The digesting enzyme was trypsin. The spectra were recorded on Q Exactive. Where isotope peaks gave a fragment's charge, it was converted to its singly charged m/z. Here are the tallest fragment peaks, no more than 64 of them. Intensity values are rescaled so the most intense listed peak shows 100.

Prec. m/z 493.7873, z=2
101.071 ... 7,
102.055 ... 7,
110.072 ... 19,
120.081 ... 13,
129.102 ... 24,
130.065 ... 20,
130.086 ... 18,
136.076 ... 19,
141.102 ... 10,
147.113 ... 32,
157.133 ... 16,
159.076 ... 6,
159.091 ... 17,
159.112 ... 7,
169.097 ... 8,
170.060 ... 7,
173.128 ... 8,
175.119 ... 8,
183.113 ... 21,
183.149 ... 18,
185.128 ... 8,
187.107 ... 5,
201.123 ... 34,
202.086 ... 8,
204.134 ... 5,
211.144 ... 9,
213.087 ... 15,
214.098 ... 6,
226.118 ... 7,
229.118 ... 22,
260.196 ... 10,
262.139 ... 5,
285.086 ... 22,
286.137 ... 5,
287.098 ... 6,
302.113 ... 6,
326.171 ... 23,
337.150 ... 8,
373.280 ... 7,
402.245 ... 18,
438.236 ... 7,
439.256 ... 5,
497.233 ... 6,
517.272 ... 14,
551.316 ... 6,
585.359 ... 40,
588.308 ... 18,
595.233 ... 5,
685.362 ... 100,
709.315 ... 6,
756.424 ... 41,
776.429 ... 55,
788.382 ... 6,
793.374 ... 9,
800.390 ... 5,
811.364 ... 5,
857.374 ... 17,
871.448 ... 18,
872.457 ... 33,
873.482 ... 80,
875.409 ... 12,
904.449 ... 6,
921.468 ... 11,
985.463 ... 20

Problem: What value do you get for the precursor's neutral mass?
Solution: The value is 985.560 Da, the product of (m/z − 1.00728) and 2.

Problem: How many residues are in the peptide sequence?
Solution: 9 residues in total.

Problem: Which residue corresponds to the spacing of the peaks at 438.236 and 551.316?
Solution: Here the gap is 113.080, a match for leucine or isoleucine (L/I) with its residue mass of 113.084.

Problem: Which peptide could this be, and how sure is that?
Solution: IPPQLAYGK, probability 99%

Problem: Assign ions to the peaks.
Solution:
- Q immonium, 101.07
- y1-H2O, 129.10
- y1-NH3, 130.09
- Y immonium, 136.08
- y1, 147.11
- a2, 183.15
- y2-NH3, 187.11
- y2, 204.13
- b2, 211.14
- y4, 438.24
- y5, 551.32
- y7, 776.43
- y8, 873.48

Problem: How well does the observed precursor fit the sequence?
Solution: The expected m/z is 493.7871, making the error +0.4 ppm.

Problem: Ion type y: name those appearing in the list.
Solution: y1, y2, y4, y5, y7 and y8.

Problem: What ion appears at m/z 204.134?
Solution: Peak at m/z 204.134, assigned y2: the last 2 residues (GK), charge 1+.

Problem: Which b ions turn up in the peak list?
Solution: b2.